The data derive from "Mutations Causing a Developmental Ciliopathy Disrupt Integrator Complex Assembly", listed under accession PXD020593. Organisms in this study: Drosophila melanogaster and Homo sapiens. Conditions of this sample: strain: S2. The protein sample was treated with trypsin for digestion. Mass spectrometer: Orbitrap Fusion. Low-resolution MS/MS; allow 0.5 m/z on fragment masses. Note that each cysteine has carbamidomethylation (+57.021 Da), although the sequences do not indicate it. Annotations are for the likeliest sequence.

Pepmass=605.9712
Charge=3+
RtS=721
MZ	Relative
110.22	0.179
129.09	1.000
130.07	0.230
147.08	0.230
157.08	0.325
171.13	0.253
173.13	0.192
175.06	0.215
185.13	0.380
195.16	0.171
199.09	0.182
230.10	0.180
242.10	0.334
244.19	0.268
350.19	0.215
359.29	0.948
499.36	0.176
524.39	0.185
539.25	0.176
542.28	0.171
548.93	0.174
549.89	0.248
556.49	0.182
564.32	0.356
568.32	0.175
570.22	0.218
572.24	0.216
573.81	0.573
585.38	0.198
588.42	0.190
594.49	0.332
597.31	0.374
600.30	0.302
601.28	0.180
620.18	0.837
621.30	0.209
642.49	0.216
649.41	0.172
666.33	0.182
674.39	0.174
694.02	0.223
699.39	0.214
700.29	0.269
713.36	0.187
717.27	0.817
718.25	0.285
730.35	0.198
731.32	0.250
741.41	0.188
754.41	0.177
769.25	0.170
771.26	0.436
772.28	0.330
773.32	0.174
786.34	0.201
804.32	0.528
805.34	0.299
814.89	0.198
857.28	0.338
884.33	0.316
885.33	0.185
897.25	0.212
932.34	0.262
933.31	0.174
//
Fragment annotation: 175.06 y1 +R; 620.18 y6; 717.27 y7 +P; 359.29 y7++; 804.32 y8 +S; 932.34 y9 +Q; 572.24 b5; 700.29 b6 +Q; 771.26 b7 +A; 884.33 b8 +I; 157.08 b3++ or y1-H2O; 621.30 y6 isotope; 718.25 y7 isotope; 805.34 y8 isotope; 885.33 b8 isotope; 933.31 y9 isotope
Call: KPSQMQAIQSPPSSSSR (prob. 99%)
Formula: C74H126N24O27S
Mass error: -1.5 ppm
Matched intensity: 35%
Cleavages seen: 8 of 16
Observed mass: 1814.892 Da
Order not fixed by the main ion series: K1-M5, P12-S16